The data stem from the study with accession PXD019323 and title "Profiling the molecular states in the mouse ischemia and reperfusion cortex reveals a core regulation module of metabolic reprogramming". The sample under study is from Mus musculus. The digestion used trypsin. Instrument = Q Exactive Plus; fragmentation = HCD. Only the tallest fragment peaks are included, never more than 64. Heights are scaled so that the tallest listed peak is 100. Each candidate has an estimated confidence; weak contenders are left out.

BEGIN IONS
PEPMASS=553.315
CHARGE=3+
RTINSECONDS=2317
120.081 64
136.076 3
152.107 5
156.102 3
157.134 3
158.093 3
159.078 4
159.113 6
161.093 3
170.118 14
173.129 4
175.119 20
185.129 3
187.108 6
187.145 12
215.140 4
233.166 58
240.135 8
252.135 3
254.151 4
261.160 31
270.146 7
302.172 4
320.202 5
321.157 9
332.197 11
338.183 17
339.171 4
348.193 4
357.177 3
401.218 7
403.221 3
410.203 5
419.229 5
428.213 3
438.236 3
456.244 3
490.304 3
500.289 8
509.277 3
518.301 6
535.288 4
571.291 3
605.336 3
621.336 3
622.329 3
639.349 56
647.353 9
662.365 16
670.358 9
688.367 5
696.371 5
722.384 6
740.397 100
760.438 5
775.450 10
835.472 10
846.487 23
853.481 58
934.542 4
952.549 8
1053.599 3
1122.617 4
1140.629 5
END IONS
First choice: FLASVSTVLTSK[+86.0368]YR
Confidence: 45%
Alternatives: FIASVSTVLTSK[+86.0368]YR, probability 45%
Observed mass: 1656.923 Da
Marked peaks, taking the likeliest candidate:
740.40	y5
120.08	imm(F)
233.17	a2
853.48	y6
639.35	y4
261.16	b2
175.12	y1
338.18	y2
187.15	LT-CO internal
332.20	b3
835.47	y6-H2O
321.16	y2-NH3
500.29	b5-H2O
952.55	y7
401.22	b4-H2O
159.11	SV-CO internal
722.38	y5-H2O
187.11	SV internal
518.30	b5
419.23	b4
1140.63	y9
688.37	b7-H2O
1122.62	y9-H2O
302.17	SK[+86.0368] internal
535.29	y3-NH3
215.14	LT internal
159.08	AS internal
934.54	y7-H2O
403.22	TSK[+86.0368] internal
185.13	LA internal
157.13	LA-CO internal
1053.60	y8
136.08	imm(Y)
605.34	b6
490.30	a5
158.09	y1-NH3
621.34	y4-H2O